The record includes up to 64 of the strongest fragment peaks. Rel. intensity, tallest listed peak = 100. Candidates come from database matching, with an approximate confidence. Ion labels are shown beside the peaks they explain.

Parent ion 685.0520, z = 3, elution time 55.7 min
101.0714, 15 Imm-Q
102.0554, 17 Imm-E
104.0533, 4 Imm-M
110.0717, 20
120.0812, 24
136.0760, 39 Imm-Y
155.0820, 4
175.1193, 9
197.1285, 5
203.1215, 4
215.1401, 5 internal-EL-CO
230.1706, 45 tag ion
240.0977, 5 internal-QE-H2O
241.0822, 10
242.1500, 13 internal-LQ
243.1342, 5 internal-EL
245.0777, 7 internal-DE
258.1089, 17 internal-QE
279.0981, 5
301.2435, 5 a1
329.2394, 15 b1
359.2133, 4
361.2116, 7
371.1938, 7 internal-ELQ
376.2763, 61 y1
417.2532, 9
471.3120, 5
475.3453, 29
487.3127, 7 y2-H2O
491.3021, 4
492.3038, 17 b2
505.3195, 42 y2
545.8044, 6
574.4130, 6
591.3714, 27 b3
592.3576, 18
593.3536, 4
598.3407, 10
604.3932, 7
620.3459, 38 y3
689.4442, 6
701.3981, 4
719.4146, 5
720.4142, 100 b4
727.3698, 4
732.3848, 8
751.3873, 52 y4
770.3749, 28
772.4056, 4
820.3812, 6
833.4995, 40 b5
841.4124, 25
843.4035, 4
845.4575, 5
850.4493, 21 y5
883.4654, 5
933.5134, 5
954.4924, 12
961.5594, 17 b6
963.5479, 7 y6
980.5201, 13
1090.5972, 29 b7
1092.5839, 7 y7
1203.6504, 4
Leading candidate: (+229.16)-VYVELQELVMDEK(+229.16), probability 0.99
PTMs: a TMT 6/10/11-plex tag on the N-terminus and a TMT 6/10/11-plex tag on K13
Molecular formula: C87[13C]8H155N17[15N]2O28S
Theoretical neutral mass: 2052.1219 Da
Matched intensity: 67%
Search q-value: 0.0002
Species: Homo sapiens

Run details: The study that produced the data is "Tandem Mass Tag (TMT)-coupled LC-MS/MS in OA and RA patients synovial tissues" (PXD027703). The sample was prepared from Homo sapiens. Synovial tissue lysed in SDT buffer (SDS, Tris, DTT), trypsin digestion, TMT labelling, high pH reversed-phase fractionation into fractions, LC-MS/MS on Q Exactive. The sample: run type: fraction series; material: synovial tissue; mixed groups: rheumatoid arthritis pools and osteoarthritis pools; extract: high pH reversed-phase peptide fraction. Digest: trypsin. Acquisition: HCD on Q Exactive.